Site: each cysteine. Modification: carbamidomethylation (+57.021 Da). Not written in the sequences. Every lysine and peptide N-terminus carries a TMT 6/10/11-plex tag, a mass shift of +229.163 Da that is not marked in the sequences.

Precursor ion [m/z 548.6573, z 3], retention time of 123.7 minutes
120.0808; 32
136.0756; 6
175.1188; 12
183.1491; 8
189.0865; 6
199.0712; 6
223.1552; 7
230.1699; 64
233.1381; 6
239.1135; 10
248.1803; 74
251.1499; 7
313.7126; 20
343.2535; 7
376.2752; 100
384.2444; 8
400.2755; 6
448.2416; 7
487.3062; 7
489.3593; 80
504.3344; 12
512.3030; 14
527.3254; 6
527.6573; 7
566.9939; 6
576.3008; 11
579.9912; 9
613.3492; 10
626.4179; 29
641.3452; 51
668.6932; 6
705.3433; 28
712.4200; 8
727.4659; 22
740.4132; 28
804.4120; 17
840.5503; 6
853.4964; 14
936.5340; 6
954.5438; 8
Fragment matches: internal HL-28 = 223.1552, intact tag = 230.1699, internal TH = 239.1135, internal HL = 251.1499, y(3)^2+ = 313.7126, y(1) = 376.2752, b(2)-64 = 384.2444, b(2) = 448.2416, y(2) = 489.3593, b(3)-64 = 512.3030, p-64^3+ = 527.3254, p-64^3+ M+1 = 527.6573, b(3) = 576.3008, y(3) = 626.4179, b(4)-64 = 641.3452, b(4) = 705.3433, y(4) = 727.4659, b(5)-64 = 740.4132, b(5) = 804.4120, y(5) = 840.5503, b(6)-64 = 853.4964, b(7)-64 = 954.5438
Putative peptide: M[+15.9949]AQEVLTHLK (0.99)
Modified residues: oxidation on M1 | Elemental formula: C67[13C]8H128N16[15N]2O20S | Calculated monoisotopic mass: 1642.9482 Da | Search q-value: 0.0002 | Protein match: Exportin-1 (XPO1, O14980) | Taxon: Homo sapiens | Precursor neutral mass: 1642.950 Da

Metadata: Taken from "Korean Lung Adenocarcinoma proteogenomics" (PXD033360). Source organism: Homo sapiens. Recorded for this sample: material: lung tissue; clinical group: never-smoker lung adenocarcinoma without EGFR or ALK alteration; extract: tryptic peptides, high-pH reversed-phase fraction, global proteome; fraction: 1. Cleavage enzyme: trypsin. The measurements used Q Exactive as the mass spectrometer and HCD for fragmentation.